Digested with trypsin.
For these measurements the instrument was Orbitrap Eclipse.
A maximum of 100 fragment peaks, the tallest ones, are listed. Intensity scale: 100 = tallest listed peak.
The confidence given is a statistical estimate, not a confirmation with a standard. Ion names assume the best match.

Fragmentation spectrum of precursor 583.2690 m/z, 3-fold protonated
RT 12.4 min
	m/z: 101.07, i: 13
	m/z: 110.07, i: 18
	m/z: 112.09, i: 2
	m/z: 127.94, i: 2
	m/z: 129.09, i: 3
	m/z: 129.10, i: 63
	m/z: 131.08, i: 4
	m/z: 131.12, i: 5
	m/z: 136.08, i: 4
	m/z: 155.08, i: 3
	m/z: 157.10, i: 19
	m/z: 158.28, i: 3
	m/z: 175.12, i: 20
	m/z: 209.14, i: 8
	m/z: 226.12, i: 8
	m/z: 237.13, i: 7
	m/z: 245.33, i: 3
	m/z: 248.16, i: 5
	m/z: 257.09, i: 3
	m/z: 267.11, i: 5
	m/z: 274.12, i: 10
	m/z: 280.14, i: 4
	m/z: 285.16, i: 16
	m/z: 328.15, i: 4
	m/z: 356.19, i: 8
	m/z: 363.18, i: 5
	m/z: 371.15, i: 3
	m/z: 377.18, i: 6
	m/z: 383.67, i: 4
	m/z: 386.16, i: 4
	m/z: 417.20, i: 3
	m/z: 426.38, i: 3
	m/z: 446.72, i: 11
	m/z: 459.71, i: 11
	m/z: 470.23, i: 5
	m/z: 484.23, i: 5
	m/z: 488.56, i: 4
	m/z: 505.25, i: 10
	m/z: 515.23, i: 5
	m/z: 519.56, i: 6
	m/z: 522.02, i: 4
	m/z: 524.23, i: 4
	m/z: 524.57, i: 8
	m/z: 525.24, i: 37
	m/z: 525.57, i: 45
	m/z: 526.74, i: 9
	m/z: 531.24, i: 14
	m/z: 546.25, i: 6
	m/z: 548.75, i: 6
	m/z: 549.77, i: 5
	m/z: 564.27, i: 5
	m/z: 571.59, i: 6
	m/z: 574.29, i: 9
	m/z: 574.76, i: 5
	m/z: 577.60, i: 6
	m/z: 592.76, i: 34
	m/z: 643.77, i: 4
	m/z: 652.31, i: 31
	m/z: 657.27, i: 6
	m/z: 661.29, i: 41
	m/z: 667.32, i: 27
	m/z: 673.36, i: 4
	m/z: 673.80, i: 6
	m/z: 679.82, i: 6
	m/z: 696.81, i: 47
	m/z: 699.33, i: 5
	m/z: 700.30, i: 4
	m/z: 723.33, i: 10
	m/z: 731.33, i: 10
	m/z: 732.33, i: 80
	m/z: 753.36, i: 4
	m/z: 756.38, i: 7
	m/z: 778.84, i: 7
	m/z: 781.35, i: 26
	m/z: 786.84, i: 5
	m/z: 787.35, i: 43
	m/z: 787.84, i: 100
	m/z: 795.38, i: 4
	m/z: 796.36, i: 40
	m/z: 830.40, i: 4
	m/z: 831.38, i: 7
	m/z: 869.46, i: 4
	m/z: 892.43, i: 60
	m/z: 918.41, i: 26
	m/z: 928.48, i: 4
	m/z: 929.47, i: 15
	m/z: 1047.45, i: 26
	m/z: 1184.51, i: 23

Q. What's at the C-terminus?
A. R, that is, arginine.

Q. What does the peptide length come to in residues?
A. Peptide length = 15 residues.

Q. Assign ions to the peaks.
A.
* 175.12 = y1
* 377.18 = y3
* 505.25 = y4
* 652.31 = y5
* 781.35 = y6
* 918.41 = y7
* 459.71 = y7^2
* 1047.45 = y8
* 524.23 = y8^2
* 1184.51 = y9
* 592.76 = y9^2
* 661.29 = y10^2
* 696.81 = y11^2
* 732.33 = y12^2
* 488.56 = y12^3
* 796.36 = y13^2
* 531.24 = y13^3
* 157.10 = b2
* 285.16 = b3
* 356.19 = b4
* 830.40 = b8
* 484.23 = b9^2
* 548.75 = b10^2
* 787.35 = b14^2
* 515.23 = y8-H2O^2
* 723.33 = y12-H2O^2
* 787.84 = y13-NH3^2
* 778.84 = b14-NH3^2
* 129.10 = a2
* 577.60 = precursor-NH3^3
* 267.11 = int. HE
* 280.14 = int. AAH
* 417.20 = int. AAHH
* 101.07 = immonium Q
* 110.07 = immonium H
* 112.09 = immonium R-NH3

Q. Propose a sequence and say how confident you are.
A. GVQAAHHEHEFQSDR, 99%